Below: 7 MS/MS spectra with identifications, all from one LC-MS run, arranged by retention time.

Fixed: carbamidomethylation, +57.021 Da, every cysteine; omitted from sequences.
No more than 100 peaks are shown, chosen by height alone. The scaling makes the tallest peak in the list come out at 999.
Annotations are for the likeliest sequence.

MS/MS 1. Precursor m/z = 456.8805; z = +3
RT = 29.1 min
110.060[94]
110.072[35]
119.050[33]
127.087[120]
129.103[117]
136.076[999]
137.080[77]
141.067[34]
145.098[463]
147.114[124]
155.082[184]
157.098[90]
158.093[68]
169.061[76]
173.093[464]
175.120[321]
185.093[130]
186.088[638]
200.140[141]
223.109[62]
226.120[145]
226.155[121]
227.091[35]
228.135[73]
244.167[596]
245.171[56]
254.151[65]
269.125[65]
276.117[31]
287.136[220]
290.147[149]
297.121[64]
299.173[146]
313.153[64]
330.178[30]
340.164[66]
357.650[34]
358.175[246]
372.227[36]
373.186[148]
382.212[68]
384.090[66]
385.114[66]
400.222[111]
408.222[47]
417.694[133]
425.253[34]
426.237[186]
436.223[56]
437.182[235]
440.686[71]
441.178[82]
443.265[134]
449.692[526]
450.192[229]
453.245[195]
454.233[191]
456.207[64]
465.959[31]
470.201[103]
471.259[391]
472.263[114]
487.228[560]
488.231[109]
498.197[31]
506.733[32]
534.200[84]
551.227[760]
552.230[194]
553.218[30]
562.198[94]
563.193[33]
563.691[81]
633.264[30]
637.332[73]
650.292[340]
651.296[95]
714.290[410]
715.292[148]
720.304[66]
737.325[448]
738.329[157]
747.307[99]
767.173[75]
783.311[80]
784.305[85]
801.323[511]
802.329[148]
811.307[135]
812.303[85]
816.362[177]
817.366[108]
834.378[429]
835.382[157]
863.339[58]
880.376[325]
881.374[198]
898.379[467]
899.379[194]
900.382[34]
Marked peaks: {"136.08": "imm Y", "137.08": "imm Y isotope", "145.10": "a(2)", "155.08": "b(2)-H2O", "157.10": "int. PS-CO", "158.09": "y(1)-NH3", "173.09": "b(2)", "175.12": "y(1)", "185.09": "int. PS", "186.09": "int. AN", "200.14": "int. NL-CO", "226.12": "b(3)-H2O", "228.14": "int. NL", "269.13": "int. TAN-H2O", "276.12": "y(4) 2+", "287.14": "int. TAN", "290.15": "y(2)", "299.17": "int. ANL", "330.18": "a(4)", "340.16": "b(4)-H2O", "357.65": "y(5) 2+", "358.18": "b(4)", "373.19": "y(3)-CH4SO", "400.22": "int. TANL", "417.69": "y(7)-CH4SO 2+", "437.18": "y(3)", "440.69": "y(7)-H2O 2+", "441.18": "y(7)-NH3 2+", "443.27": "a(5)", "449.69": "y(7) 2+", "450.19": "y(7) 2+ isotope", "453.25": "b(5)-H2O", "454.23": "b(5)-NH3", "471.26": "b(5)", "472.26": "b(5) isotope", "487.23": "y(4)-CH4SO", "488.23": "y(4)-CH4SO isotope", "534.20": "y(4)-NH3", "551.23": "y(4)", "552.23": "y(4) isotope", "637.33": "b(7)-H2O", "650.29": "y(5)-CH4SO", "651.30": "y(5)-CH4SO isotope", "714.29": "y(5)", "715.29": "y(5) isotope", "737.33": "y(6)-CH4SO", "738.33": "y(6)-CH4SO isotope", "783.31": "y(6)-H2O", "801.32": "y(6)", "802.33": "y(6) isotope", "834.38": "y(7)-CH4SO", "835.38": "y(7)-CH4SO isotope", "898.38": "y(7)", "899.38": "y(7) isotope", "900.38": "y(7) 2nd isotope"}
Top candidate: ATANLPSYNM(ox)DR - confident, 99%
Share of listed intensity explained: 75% | Residues the ladder does not order: A1-T2, A3-N4

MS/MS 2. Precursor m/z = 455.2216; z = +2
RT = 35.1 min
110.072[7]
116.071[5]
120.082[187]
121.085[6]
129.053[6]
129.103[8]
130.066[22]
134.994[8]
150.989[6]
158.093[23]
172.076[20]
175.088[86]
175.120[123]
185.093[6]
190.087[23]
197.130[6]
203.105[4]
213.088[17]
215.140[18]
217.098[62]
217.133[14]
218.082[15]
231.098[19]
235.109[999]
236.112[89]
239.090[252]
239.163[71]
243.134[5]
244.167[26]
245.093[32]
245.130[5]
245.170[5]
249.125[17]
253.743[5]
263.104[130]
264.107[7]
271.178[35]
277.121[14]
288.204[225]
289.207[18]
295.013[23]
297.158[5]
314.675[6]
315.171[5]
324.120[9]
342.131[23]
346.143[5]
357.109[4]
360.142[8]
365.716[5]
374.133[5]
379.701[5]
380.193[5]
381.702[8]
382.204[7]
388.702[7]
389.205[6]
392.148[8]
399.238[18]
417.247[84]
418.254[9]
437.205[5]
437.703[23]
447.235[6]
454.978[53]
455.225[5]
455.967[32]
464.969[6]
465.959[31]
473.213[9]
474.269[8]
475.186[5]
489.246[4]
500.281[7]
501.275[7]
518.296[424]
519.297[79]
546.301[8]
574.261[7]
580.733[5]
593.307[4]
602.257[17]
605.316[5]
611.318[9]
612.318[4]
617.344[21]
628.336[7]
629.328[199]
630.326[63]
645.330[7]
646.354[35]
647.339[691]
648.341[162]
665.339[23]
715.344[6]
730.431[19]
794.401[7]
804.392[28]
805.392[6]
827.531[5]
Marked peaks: {"120.08": "imm F", "121.09": "imm F isotope", "158.09": "y(1)-NH3", "175.12": "y(1)", "203.11": "int. Q(deam)T-CO", "213.09": "int. Q(deam)T-H2O", "215.14": "int. EL-CO", "231.10": "int. Q(deam)T", "235.11": "a(2)", "236.11": "a(2) isotope", "243.13": "int. EL", "245.09": "b(2)-H2O", "249.13": "int. FQ(deam)-CO", "263.10": "b(2)", "264.11": "b(2) isotope", "271.18": "y(2)-NH3", "277.12": "int. FQ(deam)", "288.20": "y(2)", "289.21": "y(2) isotope", "315.17": "y(5)-H2O 2+", "342.13": "int. Q(deam)TE-H2O", "360.14": "int. Q(deam)TE", "374.13": "b(3)-H2O", "388.70": "y(6)-H2O 2+", "389.21": "y(6)-H2O 2+ isotope", "392.15": "b(3)", "399.24": "y(3)-H2O", "417.25": "y(3)", "418.25": "y(3) isotope", "455.23": "precursor 2+", "475.19": "b(4)-H2O", "500.28": "y(4)-H2O", "518.30": "y(4)", "519.30": "y(4) isotope", "629.33": "y(5)-H2O", "630.33": "y(5)-H2O isotope", "647.34": "y(5)", "648.34": "y(5) isotope", "794.40": "y(6)"}
Top candidate: DFQ(deam)TELR - confident, 99%
Share of listed intensity explained: 77% | Residues the ladder does not order: none

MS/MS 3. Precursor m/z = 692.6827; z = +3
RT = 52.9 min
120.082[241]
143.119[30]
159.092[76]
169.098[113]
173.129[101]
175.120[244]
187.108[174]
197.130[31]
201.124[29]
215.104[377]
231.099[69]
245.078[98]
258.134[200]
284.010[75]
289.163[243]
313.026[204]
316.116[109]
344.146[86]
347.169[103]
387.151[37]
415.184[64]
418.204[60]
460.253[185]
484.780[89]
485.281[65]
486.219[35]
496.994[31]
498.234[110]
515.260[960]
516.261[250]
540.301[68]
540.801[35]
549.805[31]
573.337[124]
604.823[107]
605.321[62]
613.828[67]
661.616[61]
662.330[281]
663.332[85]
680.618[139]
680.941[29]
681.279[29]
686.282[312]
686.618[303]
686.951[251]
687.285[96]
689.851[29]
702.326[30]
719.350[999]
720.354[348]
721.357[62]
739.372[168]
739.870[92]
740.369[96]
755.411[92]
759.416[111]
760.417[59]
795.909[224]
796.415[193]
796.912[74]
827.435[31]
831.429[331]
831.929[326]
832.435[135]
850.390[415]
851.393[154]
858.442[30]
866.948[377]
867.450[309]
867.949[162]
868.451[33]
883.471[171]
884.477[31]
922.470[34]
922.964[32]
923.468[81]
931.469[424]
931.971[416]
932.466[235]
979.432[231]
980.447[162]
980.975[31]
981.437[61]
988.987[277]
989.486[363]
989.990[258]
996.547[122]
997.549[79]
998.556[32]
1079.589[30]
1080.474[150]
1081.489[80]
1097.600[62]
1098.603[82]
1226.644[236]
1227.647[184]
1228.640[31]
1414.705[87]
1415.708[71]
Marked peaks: {"120.08": "imm F", "175.12": "y(1)", "187.11": "a(2)", "215.10": "b(2)", "231.10": "int. TE", "245.08": "int. DE", "258.13": "y(4) 2+", "289.16": "y(2)", "316.12": "int. DEA", "344.15": "b(3)", "387.15": "int. DEAA", "415.18": "b(4)", "418.20": "y(3)", "486.22": "b(5)", "498.23": "y(4)-NH3", "515.26": "y(4)", "516.26": "y(4) isotope", "540.30": "b(10)-H2O 2+", "540.80": "b(10)-H2O 2+ isotope", "604.82": "b(11)-H2O 2+", "605.32": "b(11)-H2O 2+ isotope", "613.83": "b(11) 2+", "662.33": "y(5)", "663.33": "y(5) isotope", "702.33": "y(6)-NH3", "719.35": "y(6)", "720.35": "y(6) isotope", "721.36": "y(6) 2nd isotope", "739.37": "y(12) 2+", "739.87": "y(12) 2+ isotope", "740.37": "y(12) 2+ 2nd isotope", "755.41": "b(7)", "795.91": "y(13) 2+", "796.42": "y(13) 2+ isotope", "796.91": "y(13) 2+ 2nd isotope", "831.43": "y(14) 2+", "831.93": "y(14) 2+ isotope", "832.44": "y(14) 2+ 2nd isotope", "850.39": "y(7)", "851.39": "y(7) isotope", "858.44": "y(15)-NH3 2+", "866.95": "y(15) 2+", "867.45": "y(15) 2+ isotope", "867.95": "y(15) 2+ 2nd isotope", "868.45": "y(15) 2+ 3rd isotope", "883.47": "b(8)", "884.48": "b(8) isotope", "922.47": "y(16)-H2O 2+", "922.96": "y(16)-H2O 2+ isotope", "931.47": "y(16) 2+", "931.97": "y(16) 2+ isotope", "932.47": "y(16) 2+ 2nd isotope", "979.43": "y(8)", "988.99": "y(17) 2+", "989.49": "y(17) 2+ isotope", "989.99": "y(17) 2+ 2nd isotope", "996.55": "b(9)", "997.55": "b(9) isotope", "998.56": "b(9) 2nd isotope", "1079.59": "b(10)-H2O", "1080.47": "y(9)", "1097.60": "b(10)", "1098.60": "b(10) isotope", "1226.64": "b(11)", "1227.65": "b(11) isotope", "1414.71": "b(13)", "1415.71": "b(13) isotope"}
Top candidate: VDEAALRQLTEMGFPENR - confident, 99%
Share of listed intensity explained: 79% | Residues the ladder does not order: none

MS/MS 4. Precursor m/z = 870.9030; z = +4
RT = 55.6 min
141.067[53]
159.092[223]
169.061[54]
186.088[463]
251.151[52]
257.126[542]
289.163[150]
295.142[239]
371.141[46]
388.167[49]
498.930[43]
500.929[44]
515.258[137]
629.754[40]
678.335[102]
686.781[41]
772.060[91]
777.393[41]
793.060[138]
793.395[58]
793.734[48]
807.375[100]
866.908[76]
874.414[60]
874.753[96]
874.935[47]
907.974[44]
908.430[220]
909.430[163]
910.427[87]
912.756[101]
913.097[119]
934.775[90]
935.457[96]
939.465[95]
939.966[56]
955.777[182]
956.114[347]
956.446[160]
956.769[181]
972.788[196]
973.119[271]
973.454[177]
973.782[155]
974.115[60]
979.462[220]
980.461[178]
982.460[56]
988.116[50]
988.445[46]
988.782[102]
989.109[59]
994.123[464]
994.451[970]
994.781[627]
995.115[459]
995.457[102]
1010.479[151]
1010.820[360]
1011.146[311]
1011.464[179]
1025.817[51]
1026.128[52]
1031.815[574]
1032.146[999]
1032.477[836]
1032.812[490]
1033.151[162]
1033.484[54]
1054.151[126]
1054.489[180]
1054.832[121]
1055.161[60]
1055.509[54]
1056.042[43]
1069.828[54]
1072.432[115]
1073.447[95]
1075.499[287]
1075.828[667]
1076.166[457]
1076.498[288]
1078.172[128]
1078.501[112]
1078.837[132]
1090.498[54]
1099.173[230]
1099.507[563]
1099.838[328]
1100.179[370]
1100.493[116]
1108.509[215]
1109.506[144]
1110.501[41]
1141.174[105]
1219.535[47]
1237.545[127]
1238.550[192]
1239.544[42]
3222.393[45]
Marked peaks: {"169.06": "b(2)-NH3", "186.09": "b(2)", "257.13": "b(3)", "289.16": "y(2)", "371.14": "b(4)-NH3", "388.17": "b(4)", "515.26": "y(4)", "686.78": "b(12)-NH3 2+", "793.06": "y(20) 3+", "793.40": "y(20) 3+ isotope", "793.73": "y(20) 3+ 2nd isotope", "874.41": "y(22) 3+", "874.75": "y(22) 3+ isotope", "874.94": "y(15) 2+", "912.76": "y(23) 3+", "913.10": "y(23) 3+ isotope", "939.47": "y(16) 2+", "939.97": "y(16) 2+ isotope", "955.78": "y(24) 3+", "956.11": "y(24) 3+ isotope", "956.45": "y(24) 3+ 2nd isotope", "994.12": "y(25) 3+", "994.45": "b(18) 2+", "1031.82": "y(26) 3+", "1032.15": "y(26) 3+ isotope", "1032.48": "y(9)-CH4SO", "1033.48": "y(9)-CH4SO isotope", "1075.50": "y(27) 3+", "1075.83": "y(27) 3+ isotope", "1076.17": "y(27) 3+ 2nd isotope", "1076.50": "y(27) 3+ 3rd isotope", "1099.17": "y(28) 3+", "1099.51": "y(28) 3+ isotope", "1099.84": "y(28) 3+ 2nd isotope", "1100.18": "y(28) 3+ 3rd isotope"}
Top candidate: ANAMLDEDEDERVDEAALRQLTEM(ox)GFPENR - fairly confident, 90%
Share of listed intensity explained: 53% | Residues the ladder does not order: A1-N2, E9-D10, E11-D14, A16-L18, R19-F26, P27-E28, N29-R30

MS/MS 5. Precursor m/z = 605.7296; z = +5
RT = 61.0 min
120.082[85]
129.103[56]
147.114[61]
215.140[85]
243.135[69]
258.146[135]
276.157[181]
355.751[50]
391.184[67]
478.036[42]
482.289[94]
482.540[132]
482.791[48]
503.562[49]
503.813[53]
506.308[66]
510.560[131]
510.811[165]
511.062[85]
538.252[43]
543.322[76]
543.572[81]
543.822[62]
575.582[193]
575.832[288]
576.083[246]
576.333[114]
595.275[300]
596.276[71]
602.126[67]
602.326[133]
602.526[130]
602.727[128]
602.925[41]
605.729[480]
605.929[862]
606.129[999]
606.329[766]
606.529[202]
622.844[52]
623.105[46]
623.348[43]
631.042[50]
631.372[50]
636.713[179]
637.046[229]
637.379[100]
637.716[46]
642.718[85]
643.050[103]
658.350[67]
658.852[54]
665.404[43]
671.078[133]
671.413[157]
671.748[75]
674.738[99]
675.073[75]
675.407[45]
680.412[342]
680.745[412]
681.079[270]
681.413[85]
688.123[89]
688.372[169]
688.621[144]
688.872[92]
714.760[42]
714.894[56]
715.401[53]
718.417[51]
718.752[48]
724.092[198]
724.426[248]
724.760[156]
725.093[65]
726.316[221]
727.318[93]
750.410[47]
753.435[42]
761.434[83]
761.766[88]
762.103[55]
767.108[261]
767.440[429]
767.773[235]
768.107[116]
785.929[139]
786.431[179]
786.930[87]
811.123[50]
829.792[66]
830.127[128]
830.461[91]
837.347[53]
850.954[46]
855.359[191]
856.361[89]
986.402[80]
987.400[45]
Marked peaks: {"120.08": "imm F", "129.10": "y(1)-H2O", "147.11": "y(1)", "258.15": "y(2)-H2O", "276.16": "y(2)", "355.75": "b(5) 2+", "391.18": "y(3)", "538.25": "y(4)", "595.28": "y(5)", "596.28": "y(5) isotope", "602.13": "precursor-H2O 5+", "602.33": "precursor-NH3 5+", "602.53": "precursor-NH3 5+ isotope", "602.73": "precursor-NH3 5+ 2nd isotope", "602.93": "precursor-NH3 5+ 3rd isotope", "605.73": "precursor 5+", "605.93": "precursor 5+ isotope", "606.13": "precursor 5+ 2nd isotope", "606.33": "precursor 5+ 3rd isotope", "642.72": "b(16) 3+", "643.05": "b(16) 3+ isotope", "680.41": "b(17) 3+", "680.75": "b(17) 3+ isotope", "681.08": "b(17) 3+ 2nd isotope", "681.41": "b(17) 3+ 3rd isotope", "724.09": "b(18) 3+", "724.43": "b(18) 3+ isotope", "724.76": "b(18) 3+ 2nd isotope", "725.09": "b(18) 3+ 3rd isotope", "726.32": "y(6)", "727.32": "y(6) isotope", "767.11": "b(19) 3+", "767.44": "b(19) 3+ isotope", "767.77": "b(19) 3+ 2nd isotope", "768.11": "b(19) 3+ 3rd isotope", "829.79": "b(21) 3+", "830.13": "b(21) 3+ isotope", "830.46": "b(21) 3+ 2nd isotope", "837.35": "y(7)-H2O", "855.36": "y(7)", "856.36": "y(7) isotope", "986.40": "y(8)", "987.40": "y(8) isotope"}
Top candidate: IRRKREFRADARAVISLMEMGFDEK - confident, 99%
Share of listed intensity explained: 62% | Residues the ladder does not order: I1-R5, E6-S16

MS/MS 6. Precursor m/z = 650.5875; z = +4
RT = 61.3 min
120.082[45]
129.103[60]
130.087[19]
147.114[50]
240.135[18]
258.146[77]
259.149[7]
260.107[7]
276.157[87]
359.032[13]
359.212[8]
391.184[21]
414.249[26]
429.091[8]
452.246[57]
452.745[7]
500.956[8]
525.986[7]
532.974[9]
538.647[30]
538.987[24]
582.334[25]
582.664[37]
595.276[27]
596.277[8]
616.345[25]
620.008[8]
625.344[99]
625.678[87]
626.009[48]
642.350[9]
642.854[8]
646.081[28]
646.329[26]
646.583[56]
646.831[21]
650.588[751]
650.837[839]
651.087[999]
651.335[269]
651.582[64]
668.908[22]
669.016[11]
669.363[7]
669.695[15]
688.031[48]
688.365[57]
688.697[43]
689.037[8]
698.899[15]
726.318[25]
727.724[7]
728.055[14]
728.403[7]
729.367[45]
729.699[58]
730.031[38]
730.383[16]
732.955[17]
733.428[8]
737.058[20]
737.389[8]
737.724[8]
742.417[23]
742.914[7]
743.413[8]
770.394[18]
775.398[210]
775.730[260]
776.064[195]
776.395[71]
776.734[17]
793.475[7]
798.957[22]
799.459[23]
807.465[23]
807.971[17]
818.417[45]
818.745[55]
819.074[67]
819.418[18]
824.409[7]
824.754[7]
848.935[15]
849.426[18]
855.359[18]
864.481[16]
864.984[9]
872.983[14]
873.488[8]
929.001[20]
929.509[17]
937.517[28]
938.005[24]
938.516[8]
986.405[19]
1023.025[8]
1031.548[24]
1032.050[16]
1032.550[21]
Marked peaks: {"120.08": "imm F", "129.10": "y(1)-H2O", "130.09": "y(1)-NH3", "147.11": "y(1)", "258.15": "y(2)-H2O", "259.15": "y(2)-H2O isotope", "276.16": "y(2)", "359.21": "b(5) 2+", "391.18": "y(3)", "414.25": "b(3)", "452.25": "b(7) 2+", "452.75": "b(7) 2+ isotope", "500.96": "b(13) 3+", "538.65": "b(14) 3+", "582.33": "b(15) 3+", "582.66": "b(15) 3+ isotope", "595.28": "y(5)", "596.28": "y(5) isotope", "625.34": "b(16) 3+", "625.68": "b(16) 3+ isotope", "626.01": "b(16) 3+ 2nd isotope", "642.35": "b(11)-NH3 2+", "642.85": "b(11)-NH3 2+ isotope", "646.08": "precursor-H2O 4+", "646.33": "precursor-NH3 4+", "646.58": "precursor-NH3 4+ isotope", "646.83": "precursor-NH3 4+ 2nd isotope", "650.59": "precursor 4+", "650.84": "precursor 4+ isotope", "651.09": "precursor 4+ 2nd isotope", "651.34": "precursor 4+ 3rd isotope", "669.02": "b(17) 3+", "688.03": "b(18) 3+", "688.37": "b(18) 3+ isotope", "688.70": "b(18) 3+ 2nd isotope", "689.04": "b(18) 3+ 3rd isotope", "698.90": "b(12)-NH3 2+", "726.32": "y(6)", "729.37": "y(19) 3+", "729.70": "y(19) 3+ isotope", "730.03": "y(19) 3+ 2nd isotope", "737.06": "b(19) 3+", "737.39": "b(19) 3+ isotope", "737.72": "b(19) 3+ 2nd isotope", "742.42": "b(13)-NH3 2+", "742.91": "b(13)-NH3 2+ isotope", "743.41": "b(13)-NH3 2+ 2nd isotope", "775.40": "b(20) 3+", "775.73": "b(20) 3+ isotope", "776.06": "b(20) 3+ 2nd isotope", "776.40": "b(20) 3+ 3rd isotope", "798.96": "b(14)-NH3 2+", "799.46": "b(14)-NH3 2+ isotope", "807.47": "b(14) 2+", "807.97": "b(14) 2+ isotope", "818.42": "b(21) 3+", "818.75": "b(21) 3+ isotope", "819.07": "b(21) 3+ 2nd isotope", "824.41": "y(21) 3+", "848.94": "y(15) 2+", "855.36": "y(7)", "864.48": "b(15)-NH3 2+", "864.98": "b(15)-NH3 2+ isotope", "872.98": "b(15) 2+", "873.49": "b(15) 2+ isotope", "929.00": "b(16)-NH3 2+", "929.51": "b(16)-NH3 2+ isotope", "937.52": "b(16) 2+", "986.41": "y(8)", "1023.03": "b(18)-NH3 2+", "1031.55": "b(18) 2+", "1032.05": "b(18) 2+ isotope", "1032.55": "b(18) 2+ 2nd isotope"}
Top candidate: KREFRADARAVISLMEMGFDEK - confident, 99%
Share of listed intensity explained: 93% | Residues the ladder does not order: R2-E3, F4-R5, A6-D7, A8-S13

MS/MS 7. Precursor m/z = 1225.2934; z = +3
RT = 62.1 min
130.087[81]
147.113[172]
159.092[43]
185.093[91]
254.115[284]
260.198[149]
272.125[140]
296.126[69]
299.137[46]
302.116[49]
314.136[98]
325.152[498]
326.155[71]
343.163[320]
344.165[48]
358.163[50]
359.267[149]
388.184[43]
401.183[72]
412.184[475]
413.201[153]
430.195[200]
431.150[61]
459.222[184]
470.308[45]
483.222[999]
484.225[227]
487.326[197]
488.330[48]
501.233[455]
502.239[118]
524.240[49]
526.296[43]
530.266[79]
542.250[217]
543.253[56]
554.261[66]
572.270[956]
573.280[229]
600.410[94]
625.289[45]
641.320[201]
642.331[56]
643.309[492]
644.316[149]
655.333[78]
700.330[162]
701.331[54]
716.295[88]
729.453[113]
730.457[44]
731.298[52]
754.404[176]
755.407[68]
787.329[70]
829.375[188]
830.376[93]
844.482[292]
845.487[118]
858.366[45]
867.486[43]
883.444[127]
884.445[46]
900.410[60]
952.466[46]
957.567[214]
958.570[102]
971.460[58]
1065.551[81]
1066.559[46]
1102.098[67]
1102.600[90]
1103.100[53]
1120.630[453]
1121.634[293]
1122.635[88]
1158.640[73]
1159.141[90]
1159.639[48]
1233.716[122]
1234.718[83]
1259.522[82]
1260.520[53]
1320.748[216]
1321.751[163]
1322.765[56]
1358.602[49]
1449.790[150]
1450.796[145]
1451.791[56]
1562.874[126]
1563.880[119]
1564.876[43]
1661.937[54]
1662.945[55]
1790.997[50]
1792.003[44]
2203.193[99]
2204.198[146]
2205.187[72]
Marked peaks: {"130.09": "y(1)-NH3", "147.11": "y(1)", "159.09": "imm W", "185.09": "b(2)", "254.12": "b(3)-H2O", "260.20": "y(2)", "272.13": "b(3)", "296.13": "int. PSE-H2O", "302.12": "int. DW", "314.14": "int. PSE", "325.15": "b(4)-H2O", "326.16": "b(4)-H2O isotope", "343.16": "b(4)", "344.17": "b(4) isotope", "358.16": "int. EVE", "359.27": "y(3)", "401.18": "int. DWV", "412.18": "b(5)-H2O", "430.20": "b(5)", "483.22": "b(6)-H2O", "484.23": "b(6)-H2O isotope", "487.33": "y(4)", "488.33": "y(4) isotope", "501.23": "b(6)", "502.24": "b(6) isotope", "542.25": "int. PSEVE", "543.25": "int. PSEVE isotope", "554.26": "b(7)-H2O", "572.27": "b(7)", "600.41": "y(5)", "641.32": "int. PSEVEV", "643.31": "b(8)", "644.32": "b(8) isotope", "700.33": "b(9)", "701.33": "b(9) isotope", "729.45": "y(6)", "730.46": "y(6) isotope", "829.38": "b(10)", "830.38": "b(10) isotope", "844.48": "y(7)", "845.49": "y(7) isotope", "957.57": "y(8)", "958.57": "y(8) isotope", "1102.10": "y(19) 2+", "1102.60": "y(19) 2+ isotope", "1103.10": "y(19) 2+ 2nd isotope", "1120.63": "y(9)", "1121.63": "y(9) isotope", "1122.64": "y(9) 2nd isotope", "1158.64": "y(20) 2+", "1159.14": "y(20) 2+ isotope", "1159.64": "y(20) 2+ 2nd isotope", "1233.72": "y(10)", "1234.72": "y(10) isotope", "1259.52": "b(13)", "1260.52": "b(13) isotope", "1320.75": "y(11)", "1321.75": "y(11) isotope", "1322.77": "y(11) 2nd isotope", "1358.60": "b(14)", "1449.79": "y(12)", "1450.80": "y(12) isotope", "1451.79": "y(12) 2nd isotope", "1562.87": "y(13)", "1563.88": "y(13) isotope", "1564.88": "y(13) 2nd isotope", "1661.94": "y(14)", "1662.95": "y(14) isotope", "1791.00": "y(15)", "1792.00": "y(15) isotope", "2203.19": "y(19)", "2204.20": "y(19) isotope", "2205.19": "y(19) 2nd isotope"}
Top candidate: (ac)-AASASAAAGEEDWVLPSEVEVLESIYLDELQVIK - confident, 99%
Share of listed intensity explained: 85% | Residues the ladder does not order: A1-A2, E11-W13, P16-V19

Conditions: Biological source: Homo sapiens. Protein cleavage by trypsin. The technique used to fragment the peptides was HCD.